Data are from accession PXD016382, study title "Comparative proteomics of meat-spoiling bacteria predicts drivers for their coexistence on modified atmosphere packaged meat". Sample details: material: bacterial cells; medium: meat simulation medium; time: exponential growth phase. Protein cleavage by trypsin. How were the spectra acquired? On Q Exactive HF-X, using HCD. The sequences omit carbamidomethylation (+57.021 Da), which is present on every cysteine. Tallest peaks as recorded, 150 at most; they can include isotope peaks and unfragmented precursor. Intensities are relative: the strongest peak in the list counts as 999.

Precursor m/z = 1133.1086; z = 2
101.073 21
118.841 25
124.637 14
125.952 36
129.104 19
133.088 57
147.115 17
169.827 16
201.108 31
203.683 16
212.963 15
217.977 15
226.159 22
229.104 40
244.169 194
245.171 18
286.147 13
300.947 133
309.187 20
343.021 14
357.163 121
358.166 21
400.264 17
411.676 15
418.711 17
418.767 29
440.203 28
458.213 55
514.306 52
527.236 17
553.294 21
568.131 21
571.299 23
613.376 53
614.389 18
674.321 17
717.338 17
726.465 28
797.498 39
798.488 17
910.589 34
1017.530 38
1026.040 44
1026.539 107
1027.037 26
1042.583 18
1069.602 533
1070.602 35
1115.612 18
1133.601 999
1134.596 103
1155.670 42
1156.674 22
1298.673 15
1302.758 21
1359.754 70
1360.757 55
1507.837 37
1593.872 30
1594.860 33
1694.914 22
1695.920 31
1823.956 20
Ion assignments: 147.115 y1 +K, 244.169 y2 +P, 400.264 y4 +GV, 514.306 y5 +N, 613.376 y6 +V, 726.465 y7 +I, 797.498 y8 +A, 910.589 y9 +L, 1155.670 y11 +NM, 1359.754 y13 +GF, 1593.872 y15 +SF, 1694.914 y16 +T, 1026.040 y19²⁺ +PMQ, 571.299 b5, 129.104 y1-H2O, 226.159 y2-H2O, 1017.530 y19-NH3²⁺, 553.294 b5-H2O, 357.163 internal PMQ, 458.213 internal TPMQ, 101.073 imm Q, 245.171 y2 iso1, 358.166 internal PMQ iso1, 1026.539 y19²⁺ iso1, 1027.037 y19²⁺ iso2, 1156.674 y11 iso1, 1360.757 y13 iso1, 1695.920 y16 iso1
Top hit: LTPMQTSFGFNMLAIVNGVPK (prob. 0.99)
Mods: none
Theoretical neutral mass: 2264.1697 Da
Precursor error: +14.5 ppm
Share of listed intensity explained: 33%
From protein: DNA gyrase subunit A (gyrA, A0A2R8A4Q2)
Location: 323-343
Stretches of unproven order: L1-T2, P3-Q5, S7-F8, G9-F10, N11-M12, G18-V19